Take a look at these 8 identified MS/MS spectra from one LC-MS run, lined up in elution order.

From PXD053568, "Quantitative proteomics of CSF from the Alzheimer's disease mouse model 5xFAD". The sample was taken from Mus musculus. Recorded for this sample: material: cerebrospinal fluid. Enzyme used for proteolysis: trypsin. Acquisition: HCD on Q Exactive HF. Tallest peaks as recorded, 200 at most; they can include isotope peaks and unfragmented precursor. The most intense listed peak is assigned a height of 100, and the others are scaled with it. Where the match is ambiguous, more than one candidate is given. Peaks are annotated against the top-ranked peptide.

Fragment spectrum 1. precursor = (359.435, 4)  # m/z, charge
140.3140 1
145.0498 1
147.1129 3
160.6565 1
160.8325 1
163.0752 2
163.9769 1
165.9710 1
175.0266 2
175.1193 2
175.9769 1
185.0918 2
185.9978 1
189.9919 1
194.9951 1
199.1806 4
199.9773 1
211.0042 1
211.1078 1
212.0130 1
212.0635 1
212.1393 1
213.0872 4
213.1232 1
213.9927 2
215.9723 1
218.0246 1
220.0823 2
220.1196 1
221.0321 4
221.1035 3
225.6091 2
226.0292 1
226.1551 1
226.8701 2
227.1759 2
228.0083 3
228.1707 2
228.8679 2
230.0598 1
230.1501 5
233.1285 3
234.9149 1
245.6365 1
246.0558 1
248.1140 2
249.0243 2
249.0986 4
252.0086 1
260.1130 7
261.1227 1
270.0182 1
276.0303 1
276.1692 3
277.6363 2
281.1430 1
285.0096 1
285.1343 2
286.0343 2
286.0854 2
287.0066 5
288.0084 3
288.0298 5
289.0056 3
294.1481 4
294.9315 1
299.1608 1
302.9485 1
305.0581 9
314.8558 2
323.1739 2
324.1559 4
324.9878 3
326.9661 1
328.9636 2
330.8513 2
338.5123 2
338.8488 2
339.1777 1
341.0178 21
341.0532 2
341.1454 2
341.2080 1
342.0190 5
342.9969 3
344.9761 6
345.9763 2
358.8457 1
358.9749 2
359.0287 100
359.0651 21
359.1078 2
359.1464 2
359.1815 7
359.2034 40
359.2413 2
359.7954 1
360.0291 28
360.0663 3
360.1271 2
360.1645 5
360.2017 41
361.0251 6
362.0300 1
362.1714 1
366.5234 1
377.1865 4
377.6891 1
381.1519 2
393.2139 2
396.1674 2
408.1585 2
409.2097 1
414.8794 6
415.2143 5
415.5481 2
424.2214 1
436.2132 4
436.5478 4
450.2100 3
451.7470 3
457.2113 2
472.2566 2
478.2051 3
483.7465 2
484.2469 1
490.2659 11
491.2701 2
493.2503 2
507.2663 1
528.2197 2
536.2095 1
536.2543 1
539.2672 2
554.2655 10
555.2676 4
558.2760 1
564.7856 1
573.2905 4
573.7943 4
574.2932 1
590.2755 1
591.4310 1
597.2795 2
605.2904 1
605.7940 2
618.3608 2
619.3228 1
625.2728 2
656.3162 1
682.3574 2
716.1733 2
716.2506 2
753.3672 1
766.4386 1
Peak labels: y1 +K = 147.1129; y2 +M(+15.99) = 294.1481; y3 +Y = 457.2113; y4 +P = 554.2655; y4++ = 277.6363; y5 +K = 682.3574; y7++ +HF = 483.7465; y9++ +DQ = 605.2904; y10+++ +P = 436.2132; b2 +KP = 226.1551; b6 = 753.3672; b6++ = 377.1865; y2-CH4SO = 230.1501; y3-CH4SO = 393.2139; y4-CH4SO = 490.2659; y4-H2O = 536.2543; y4-CH4SO++ = 245.6365; y5-CH4SO = 618.3608; y7-CH4SO++ = 451.7470; y8-NH3++ = 539.2672; y9-CH4SO++ = 573.2905; b3-H2O = 323.1739; b3-NH3 = 324.1559; b6++ 13C = 377.6891; y10+++ 13C = 436.5478; y7++ 13C = 484.2469; y4-CH4SO 13C = 491.2701; y4 13C = 555.2676; y9-CH4SO++ 13C = 573.7943; y9-CH4SO++ 13C2 = 574.2932; y9++ 13C = 605.7940
Proposed peptide: KPDQHFKPYM(+15.99)K, 0.99

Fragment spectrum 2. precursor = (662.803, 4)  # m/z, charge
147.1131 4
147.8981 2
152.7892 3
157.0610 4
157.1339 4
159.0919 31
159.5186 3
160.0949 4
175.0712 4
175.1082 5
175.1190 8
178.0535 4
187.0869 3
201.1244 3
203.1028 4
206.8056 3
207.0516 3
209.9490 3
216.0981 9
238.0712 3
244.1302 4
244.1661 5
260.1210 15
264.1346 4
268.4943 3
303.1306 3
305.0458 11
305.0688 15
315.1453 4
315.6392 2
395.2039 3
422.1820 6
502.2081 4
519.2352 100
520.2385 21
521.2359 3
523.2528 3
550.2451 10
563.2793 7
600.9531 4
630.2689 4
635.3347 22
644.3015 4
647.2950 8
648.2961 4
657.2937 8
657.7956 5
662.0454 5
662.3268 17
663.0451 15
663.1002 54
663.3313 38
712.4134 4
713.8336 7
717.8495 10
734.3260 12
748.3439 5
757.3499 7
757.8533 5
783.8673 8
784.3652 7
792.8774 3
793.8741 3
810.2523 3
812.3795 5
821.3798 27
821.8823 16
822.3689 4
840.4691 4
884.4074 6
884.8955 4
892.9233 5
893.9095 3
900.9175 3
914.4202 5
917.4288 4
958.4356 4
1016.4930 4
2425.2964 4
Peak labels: y1 +R = 175.1190; y3 +SC(+57.02) = 422.1820; y4 +P = 519.2352; y5 +Q = 647.2950; y6 +S = 734.3260; b2 +TT = 203.1028; b3 +G = 260.1210; b9 = 917.4288; b10 +V = 1016.4930; b12++ +HC(+57.02) = 657.2937; b13++ +L = 713.8336; b14++ +S = 757.3499; b15++ +A = 792.8774; b16++ +G = 821.3798; b17++ +W = 914.4202; y4-NH3 = 502.2081; y5-NH3 = 630.2689; y5-H2O++ = 315.1453; y5-NH3++ = 315.6392; b14-H2O++ = 748.3439; b15-H2O++ = 783.8673; b16-H2O++ = 812.3795; a2 = 175.1082; int SS-H2O = 157.0610; int SS = 175.0712; int LS = 201.1244; int SQ = 216.0981; int KD = 244.1302; int SSQ = 303.1306; W immonium = 159.0919; W immonium 13C = 160.0949; y4 13C = 520.2385; y5 13C = 648.2961; b12++ 13C = 657.7956; b14++ 13C = 757.8533; b15-H2O++ 13C = 784.3652; b16++ 13C = 821.8823
Proposed peptide: TTGGKDEEVVHC(+57.02)LSAGWSSQPSC(+57.02)R, 0.99

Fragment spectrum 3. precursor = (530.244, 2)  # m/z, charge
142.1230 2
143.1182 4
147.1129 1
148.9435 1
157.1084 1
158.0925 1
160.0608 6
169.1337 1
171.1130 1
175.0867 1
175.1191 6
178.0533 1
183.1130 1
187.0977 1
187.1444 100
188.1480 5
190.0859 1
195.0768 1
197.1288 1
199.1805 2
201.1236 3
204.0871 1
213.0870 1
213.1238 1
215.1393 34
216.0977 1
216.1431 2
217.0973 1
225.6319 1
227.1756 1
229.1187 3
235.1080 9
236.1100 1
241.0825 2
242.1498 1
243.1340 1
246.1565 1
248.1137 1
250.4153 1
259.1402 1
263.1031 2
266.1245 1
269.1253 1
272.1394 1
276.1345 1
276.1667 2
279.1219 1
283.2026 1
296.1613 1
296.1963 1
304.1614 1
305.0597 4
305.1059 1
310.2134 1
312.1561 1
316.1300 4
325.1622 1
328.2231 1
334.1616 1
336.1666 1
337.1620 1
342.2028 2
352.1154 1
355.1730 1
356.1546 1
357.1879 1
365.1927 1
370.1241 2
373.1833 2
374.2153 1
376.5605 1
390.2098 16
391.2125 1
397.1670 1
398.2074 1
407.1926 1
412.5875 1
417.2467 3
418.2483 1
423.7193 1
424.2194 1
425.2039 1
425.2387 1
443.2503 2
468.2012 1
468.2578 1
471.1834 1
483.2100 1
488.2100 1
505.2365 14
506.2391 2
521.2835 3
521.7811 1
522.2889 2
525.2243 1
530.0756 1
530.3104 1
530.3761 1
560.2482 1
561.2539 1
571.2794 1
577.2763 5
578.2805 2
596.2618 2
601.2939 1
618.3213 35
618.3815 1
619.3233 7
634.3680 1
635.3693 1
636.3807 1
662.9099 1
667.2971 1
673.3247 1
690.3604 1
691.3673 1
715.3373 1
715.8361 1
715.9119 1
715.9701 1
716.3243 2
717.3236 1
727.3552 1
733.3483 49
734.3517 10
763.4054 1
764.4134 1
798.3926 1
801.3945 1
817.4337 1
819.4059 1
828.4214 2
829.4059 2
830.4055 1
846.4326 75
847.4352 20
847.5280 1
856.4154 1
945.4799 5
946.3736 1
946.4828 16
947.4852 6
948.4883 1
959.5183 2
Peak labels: y1 +R = 175.1191; y2 +E = 304.1614; y3 +L = 417.2467; y4 +C(+57.02) = 577.2763; y5 +L = 690.3604; y6 +E = 819.4059; b2 +(-17.03)-QE = 241.0825; b3 +E = 370.1241; b4 +L = 483.2100; y1-H2O = 157.1084; y1-NH3 = 158.0925; y4-NH3 = 560.2482; y6-H2O = 801.3945; b3-H2O = 352.1154; a2 = 213.0870; y3 13C = 418.2483; y4-NH3 13C = 561.2539; y4 13C = 578.2805; y5 13C = 691.3673
Proposed peptide: (-17.03)-QEELC(+57.02)LER, 0.90
Likely interfering peptide: TLLDIDNTR/2 at m/z 530.79, with b2 = 215.1393; y2 = 276.1667; b3 = 328.2231; y3 = 390.2098; b4 = 443.2503; y4 = 505.2365; y5 = 618.3213; y6 = 733.3483; y7 = 846.4326; y8 = 959.5183

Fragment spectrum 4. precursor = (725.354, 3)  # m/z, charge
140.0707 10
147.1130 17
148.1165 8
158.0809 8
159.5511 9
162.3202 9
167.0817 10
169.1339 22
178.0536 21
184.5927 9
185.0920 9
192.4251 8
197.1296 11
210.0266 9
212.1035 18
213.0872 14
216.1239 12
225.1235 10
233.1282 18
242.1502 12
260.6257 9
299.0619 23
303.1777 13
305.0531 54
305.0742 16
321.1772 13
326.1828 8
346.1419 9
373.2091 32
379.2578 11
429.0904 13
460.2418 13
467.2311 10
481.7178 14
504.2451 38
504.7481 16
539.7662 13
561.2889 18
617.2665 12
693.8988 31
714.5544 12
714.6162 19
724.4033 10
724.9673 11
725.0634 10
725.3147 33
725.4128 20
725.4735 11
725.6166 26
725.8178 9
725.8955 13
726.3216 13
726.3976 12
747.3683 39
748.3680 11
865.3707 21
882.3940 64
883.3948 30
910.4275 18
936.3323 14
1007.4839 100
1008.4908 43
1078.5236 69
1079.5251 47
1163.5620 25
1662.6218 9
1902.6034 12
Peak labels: y1 +K = 147.1130; y3 +PE = 373.2091; y4 +S = 460.2418; y5 +T = 561.2889; y6 +W = 747.3683; y7 +Y = 910.4275; y8 +P = 1007.4839; y8++ = 504.2451; y9 +A = 1078.5236; y9++ = 539.7662; b2-H2O = 213.0872; b8-H2O = 882.3940; int SP-H2O = 167.0817; int PV-CO = 169.1339; int SP = 185.0920; int PV = 197.1296; int PN = 212.1035; y8++ 13C = 504.7481; y6 13C = 748.3680; b8-H2O 13C = 883.3948; y8 13C = 1008.4908; y9 13C = 1079.5251
Proposed peptide: ETDNTKPNPVAPYWTSPEK, 0.90

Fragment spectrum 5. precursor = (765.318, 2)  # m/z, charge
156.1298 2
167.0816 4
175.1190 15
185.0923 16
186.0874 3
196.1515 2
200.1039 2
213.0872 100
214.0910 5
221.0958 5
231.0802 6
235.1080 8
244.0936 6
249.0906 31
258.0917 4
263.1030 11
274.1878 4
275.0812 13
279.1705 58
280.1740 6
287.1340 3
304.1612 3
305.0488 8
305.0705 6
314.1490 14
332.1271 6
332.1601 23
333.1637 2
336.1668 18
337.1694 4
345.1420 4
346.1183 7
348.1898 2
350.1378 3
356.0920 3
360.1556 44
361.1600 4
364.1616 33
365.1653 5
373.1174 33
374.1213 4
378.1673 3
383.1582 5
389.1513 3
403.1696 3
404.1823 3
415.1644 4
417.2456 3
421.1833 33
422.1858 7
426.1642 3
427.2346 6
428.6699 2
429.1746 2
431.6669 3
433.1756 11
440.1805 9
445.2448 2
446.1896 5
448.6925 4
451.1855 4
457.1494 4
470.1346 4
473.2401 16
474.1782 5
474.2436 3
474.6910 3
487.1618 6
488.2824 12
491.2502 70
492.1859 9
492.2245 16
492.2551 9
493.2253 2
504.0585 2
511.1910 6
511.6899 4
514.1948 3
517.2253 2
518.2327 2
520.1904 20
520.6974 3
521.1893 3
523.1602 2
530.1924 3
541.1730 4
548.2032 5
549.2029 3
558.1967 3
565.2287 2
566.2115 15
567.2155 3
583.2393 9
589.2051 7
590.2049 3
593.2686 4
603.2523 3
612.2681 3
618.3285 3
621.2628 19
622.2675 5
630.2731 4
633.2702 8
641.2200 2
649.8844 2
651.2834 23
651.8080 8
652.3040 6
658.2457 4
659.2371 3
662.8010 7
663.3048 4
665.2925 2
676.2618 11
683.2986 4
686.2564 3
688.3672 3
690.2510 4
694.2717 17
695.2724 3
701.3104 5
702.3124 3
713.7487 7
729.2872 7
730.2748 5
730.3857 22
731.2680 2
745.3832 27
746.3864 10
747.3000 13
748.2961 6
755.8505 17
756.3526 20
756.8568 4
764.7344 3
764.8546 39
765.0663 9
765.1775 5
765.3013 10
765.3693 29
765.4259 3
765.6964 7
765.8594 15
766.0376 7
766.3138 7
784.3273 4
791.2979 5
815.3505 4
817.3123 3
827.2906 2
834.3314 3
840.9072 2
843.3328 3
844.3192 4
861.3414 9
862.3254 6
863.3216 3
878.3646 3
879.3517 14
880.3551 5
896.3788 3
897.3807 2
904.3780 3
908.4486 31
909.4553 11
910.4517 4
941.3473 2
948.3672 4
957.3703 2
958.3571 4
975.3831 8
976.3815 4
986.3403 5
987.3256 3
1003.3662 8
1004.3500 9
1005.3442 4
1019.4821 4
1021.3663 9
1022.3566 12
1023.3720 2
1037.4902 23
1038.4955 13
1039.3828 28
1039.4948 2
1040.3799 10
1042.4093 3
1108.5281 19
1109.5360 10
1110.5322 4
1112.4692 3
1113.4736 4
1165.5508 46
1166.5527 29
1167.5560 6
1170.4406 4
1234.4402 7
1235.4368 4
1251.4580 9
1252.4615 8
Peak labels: y2 +FL = 279.1705; y4 +PD = 491.2502; y5 +C(+57.02) = 651.2834; b2 +M(+15.99)T = 249.0906; b3 +T = 350.1378; b4 +T = 451.1855; b5 +D = 566.2115; b6 +Q = 694.2717; b8 +AN = 879.3517; b9 +C(+57.02) = 1039.3828; b11 +PD = 1251.4580; y4-H2O = 473.2401; y5-H2O = 633.2702; b2-CH4SO = 185.0923; b2-H2O = 231.0802; b3-H2O = 332.1271; b4-H2O = 433.1756; b5-H2O = 548.2032; b6-CH4SO = 630.2731; b6-H2O = 676.2618; b7-CH4SO = 701.3104; b7-H2O = 747.3000; b8-CH4SO = 815.3505; b8-H2O = 861.3414; b8-NH3 = 862.3254; b9-CH4SO = 975.3831; b9-H2O = 1021.3663; b9-NH3 = 1022.3566; b11-NH3 = 1234.4402; a2 = 221.0958; int TDQ = 345.1420; int ANC(+57.02) = 346.1183; int PDF = 360.1556; int C(+57.02)PD = 373.1174; int DQAN = 429.1746; int TTDQ = 446.1896; int QANC(+57.02) = 474.1782; int NC(+57.02)PD = 487.1618; int C(+57.02)PDF = 520.1904; y2 13C = 280.1740; int PDF 13C = 361.1600; int C(+57.02)PD 13C = 374.1213; y4-H2O 13C = 474.2436; y4 13C = 492.2551; int C(+57.02)PDF 13C = 521.1893; b5-H2O 13C = 549.2029; b5 13C = 567.2155; b6 13C = 695.2724; b7-CH4SO 13C = 702.3124; b8-NH3 13C = 863.3216; b8 13C = 880.3551; b9-CH4SO 13C = 976.3815; b9 13C = 1040.3799; b11-NH3 13C = 1235.4368; b11 13C = 1252.4615
Proposed peptide: M(+15.99)TTTDQANC(+57.02)PDFL, 0.99

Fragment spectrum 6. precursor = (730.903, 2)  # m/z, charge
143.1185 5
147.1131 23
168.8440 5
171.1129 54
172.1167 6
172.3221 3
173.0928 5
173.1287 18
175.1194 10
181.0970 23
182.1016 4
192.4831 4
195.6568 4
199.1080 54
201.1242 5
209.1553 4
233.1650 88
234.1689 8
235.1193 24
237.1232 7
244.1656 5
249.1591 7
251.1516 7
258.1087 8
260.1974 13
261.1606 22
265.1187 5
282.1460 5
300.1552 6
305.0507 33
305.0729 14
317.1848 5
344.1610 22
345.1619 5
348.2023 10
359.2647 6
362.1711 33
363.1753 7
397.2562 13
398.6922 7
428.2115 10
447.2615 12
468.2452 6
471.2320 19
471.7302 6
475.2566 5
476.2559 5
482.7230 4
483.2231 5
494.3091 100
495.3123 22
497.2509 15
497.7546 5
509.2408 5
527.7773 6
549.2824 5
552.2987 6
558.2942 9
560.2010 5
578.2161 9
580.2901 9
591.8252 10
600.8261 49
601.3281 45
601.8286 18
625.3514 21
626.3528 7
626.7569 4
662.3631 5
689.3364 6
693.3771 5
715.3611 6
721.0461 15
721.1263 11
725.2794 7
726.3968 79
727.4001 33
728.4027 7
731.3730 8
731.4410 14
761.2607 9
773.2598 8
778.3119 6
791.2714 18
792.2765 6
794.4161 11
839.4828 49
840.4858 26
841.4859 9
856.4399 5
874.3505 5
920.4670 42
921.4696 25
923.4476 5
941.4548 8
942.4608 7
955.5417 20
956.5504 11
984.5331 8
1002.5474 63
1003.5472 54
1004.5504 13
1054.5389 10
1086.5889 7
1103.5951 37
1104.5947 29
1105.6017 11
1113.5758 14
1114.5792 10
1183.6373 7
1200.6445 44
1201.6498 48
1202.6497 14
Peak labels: y1 +K = 147.1131; y2 +I = 260.1974; y3 +H = 397.2562; y4 +P = 494.3091; y5 +M = 625.3514; y6 +T = 726.3968; y7 +L = 839.4828; y8 +Y = 1002.5474; y9 +T = 1103.5951; y9++ = 552.2987; y10 +P = 1200.6445; y10++ = 600.8261; b2 +FL = 261.1606; y8-H2O = 984.5331; y10-H2O++ = 591.8252; a2 = 233.1650; int PT-CO = 171.1129; int PT-H2O = 181.0970; int PT = 199.1080; int PH = 235.1193; int TY-CO = 237.1232; int HI = 251.1516; int TY = 265.1187; int PTY-H2O = 344.1610; int PHI = 348.2023; int PTY = 362.1711; int LPTY = 475.2566; int YLTM = 509.2408; int PT-CO 13C = 172.1167; int PT-H2O 13C = 182.1016; a2 13C = 234.1689; int PTY-H2O 13C = 345.1619; int PTY 13C = 363.1753; y4 13C = 495.3123; y10++ 13C = 601.3281; y10++ 13C2 = 601.8286; y5 13C = 626.3528; y6 13C = 727.4001; y6 13C2 = 728.4027; y7 13C = 840.4858; y7 13C2 = 841.4859; y8 13C = 1003.5472; y8 13C2 = 1004.5504; y9 13C = 1104.5947; y9 13C2 = 1105.6017; y10 13C = 1201.6498; y10 13C2 = 1202.6497
Proposed peptide: FLPTYLTMPHIK, 0.99

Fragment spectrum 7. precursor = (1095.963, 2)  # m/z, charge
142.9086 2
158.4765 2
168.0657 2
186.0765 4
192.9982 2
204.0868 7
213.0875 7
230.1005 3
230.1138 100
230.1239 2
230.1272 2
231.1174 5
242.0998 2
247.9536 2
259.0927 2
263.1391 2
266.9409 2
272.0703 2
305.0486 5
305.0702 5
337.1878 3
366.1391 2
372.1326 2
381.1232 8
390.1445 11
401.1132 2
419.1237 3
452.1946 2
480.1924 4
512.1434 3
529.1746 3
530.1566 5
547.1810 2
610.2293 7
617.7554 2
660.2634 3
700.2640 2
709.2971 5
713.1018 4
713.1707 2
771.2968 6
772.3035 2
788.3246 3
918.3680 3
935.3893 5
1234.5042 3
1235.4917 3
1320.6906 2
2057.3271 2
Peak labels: y2 +PN = 230.1138; y3 +C(+57.02) = 390.1445; y5 +YG = 610.2293; y6 +V = 709.2971; b4 = 547.1810; b5 +L = 660.2634; b7 +GA = 788.3246; b8 +F = 935.3893; y2-NH3 = 213.0875; y3-H2O = 372.1326; b2-NH3 = 272.0703; b3-NH3 = 401.1132; b4-H2O = 529.1746; b4-NH3 = 530.1566; b6-NH3 = 700.2640; b7-NH3 = 771.2968; b8-NH3 = 918.3680; b11-H2O = 1234.5042; b11-NH3 = 1235.4917; int MV = 231.1174; int EE = 259.0927; int VY = 263.1391; int YGC(+57.02) = 381.1232; int C(+57.02)EE = 419.1237; int VYGC(+57.02) = 480.1924; b7-NH3 13C = 772.3035
Proposed peptide: QC(+57.02)EELGAFTESMVVYGC(+57.02)PN, 0.90

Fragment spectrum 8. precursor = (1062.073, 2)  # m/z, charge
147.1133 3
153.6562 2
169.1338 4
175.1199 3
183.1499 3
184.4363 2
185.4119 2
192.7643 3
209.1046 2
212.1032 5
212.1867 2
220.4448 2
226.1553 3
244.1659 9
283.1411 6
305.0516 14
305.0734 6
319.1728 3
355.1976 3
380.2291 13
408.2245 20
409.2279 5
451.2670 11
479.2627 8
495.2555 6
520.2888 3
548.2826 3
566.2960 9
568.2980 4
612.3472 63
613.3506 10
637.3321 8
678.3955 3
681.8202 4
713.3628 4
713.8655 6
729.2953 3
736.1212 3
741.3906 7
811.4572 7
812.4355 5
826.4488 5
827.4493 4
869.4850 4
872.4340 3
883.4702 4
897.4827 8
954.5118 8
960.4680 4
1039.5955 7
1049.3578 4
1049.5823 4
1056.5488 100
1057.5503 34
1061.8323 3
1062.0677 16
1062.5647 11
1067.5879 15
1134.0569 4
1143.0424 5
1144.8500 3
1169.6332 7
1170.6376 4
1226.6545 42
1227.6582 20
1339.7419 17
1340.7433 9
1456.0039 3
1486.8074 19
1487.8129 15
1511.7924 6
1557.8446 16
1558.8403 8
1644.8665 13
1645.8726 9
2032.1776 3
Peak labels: y1 +R = 175.1199; y3 +GS = 319.1728; y6 +PPV = 612.3472; y7 +E = 741.3906; y8 +A = 812.4355; y10 +PF = 1056.5488; y11 +I = 1169.6332; y12 +G = 1226.6545; y13 +L = 1339.7419; y14 +F = 1486.8074; y15 +A = 1557.8446; y16 +S = 1644.8665; b4 = 283.1411; b6 +PV = 479.2627; b7 +S = 566.2960; b8 +A = 637.3321; b10 +FL = 897.4827; b11 +G = 954.5118; b12 +I = 1067.5879; b16 = 1511.7924; b7-H2O = 548.2826; b12-H2O = 1049.5823; a6 = 451.2670; a10 = 869.4850; a12 = 1039.5955; precursor++ = 1062.0677; int PGG = 212.1032; int PVSA = 355.1976; int PGGPV = 408.2245; int PGGPVS = 495.2555; int PGGPV 13C = 409.2279; y6 13C = 613.3506; y10 13C = 1057.5503; precursor++ 13C = 1062.5647; y11 13C = 1170.6376; y12 13C = 1227.6582; y13 13C = 1340.7433; y14 13C = 1487.8129; y15 13C = 1558.8403; y16 13C = 1645.8726
Proposed peptide: APGGPVSAFLGIPFAEPPVGSR, 0.99